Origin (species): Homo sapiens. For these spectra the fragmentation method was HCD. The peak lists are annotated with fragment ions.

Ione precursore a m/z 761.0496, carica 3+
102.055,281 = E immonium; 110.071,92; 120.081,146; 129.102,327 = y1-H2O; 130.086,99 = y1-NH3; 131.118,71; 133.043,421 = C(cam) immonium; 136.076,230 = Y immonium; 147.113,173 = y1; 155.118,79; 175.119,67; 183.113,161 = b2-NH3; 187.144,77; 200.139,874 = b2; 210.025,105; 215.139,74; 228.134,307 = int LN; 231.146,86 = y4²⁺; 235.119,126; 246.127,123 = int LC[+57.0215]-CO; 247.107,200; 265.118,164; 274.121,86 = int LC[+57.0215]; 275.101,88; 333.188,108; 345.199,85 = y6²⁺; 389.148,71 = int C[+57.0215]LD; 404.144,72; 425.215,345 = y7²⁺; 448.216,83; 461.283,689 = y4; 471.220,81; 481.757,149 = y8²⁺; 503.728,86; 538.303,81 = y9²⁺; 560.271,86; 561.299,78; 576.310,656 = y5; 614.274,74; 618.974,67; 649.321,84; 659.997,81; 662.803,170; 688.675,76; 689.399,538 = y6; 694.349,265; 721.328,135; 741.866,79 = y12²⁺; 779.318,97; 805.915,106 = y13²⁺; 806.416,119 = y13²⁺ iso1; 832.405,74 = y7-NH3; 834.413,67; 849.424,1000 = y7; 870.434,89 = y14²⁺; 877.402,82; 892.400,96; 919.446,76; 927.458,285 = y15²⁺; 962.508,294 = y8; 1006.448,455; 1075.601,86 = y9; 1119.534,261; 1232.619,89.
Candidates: {"AKN[+0.9840]LNEKDYELLC[+57.0215]LDGTRK": "more likely than not, 75%", "AKNLNEKDYELLC[+57.0215]LDGTRK at M+1": "less likely, 10%"}
Source protein: Serotransferrin (TF, P02787)
Protein positions: 570-588
Species: Homo sapiens
Measured neutral mass: 2280.127 Da